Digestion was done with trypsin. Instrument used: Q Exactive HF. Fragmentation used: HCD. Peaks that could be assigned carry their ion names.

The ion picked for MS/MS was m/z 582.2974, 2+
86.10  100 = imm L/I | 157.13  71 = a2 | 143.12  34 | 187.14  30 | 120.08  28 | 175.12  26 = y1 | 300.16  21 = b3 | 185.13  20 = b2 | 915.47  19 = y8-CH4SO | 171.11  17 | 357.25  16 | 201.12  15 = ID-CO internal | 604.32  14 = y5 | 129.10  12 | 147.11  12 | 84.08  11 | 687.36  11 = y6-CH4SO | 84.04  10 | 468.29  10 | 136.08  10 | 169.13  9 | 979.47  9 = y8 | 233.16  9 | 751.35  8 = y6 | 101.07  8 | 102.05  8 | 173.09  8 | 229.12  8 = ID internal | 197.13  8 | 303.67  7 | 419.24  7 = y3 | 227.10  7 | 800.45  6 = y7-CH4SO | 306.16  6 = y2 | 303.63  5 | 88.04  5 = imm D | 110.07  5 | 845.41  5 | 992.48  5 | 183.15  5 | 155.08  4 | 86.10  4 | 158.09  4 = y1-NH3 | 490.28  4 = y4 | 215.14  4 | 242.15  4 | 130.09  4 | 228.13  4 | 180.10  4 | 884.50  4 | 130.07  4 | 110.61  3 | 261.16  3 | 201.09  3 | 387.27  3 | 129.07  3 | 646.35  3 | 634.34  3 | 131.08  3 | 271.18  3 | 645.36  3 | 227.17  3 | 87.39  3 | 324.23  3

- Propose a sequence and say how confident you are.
  AIDLM[Oxidation]NALMR
ID confidence: 0.99
Alternatives: n/a

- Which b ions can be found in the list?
  b2 and b3.

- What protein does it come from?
  Spermatid perinuclear RNA-binding protein (STRBP, Q96SI9, Homo sapiens), residues 385 to 394.

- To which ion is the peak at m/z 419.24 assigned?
  m/z 419.24 is identified as y3, representing the last 3 residues (LMR), charge 1+.

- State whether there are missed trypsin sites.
  It has none.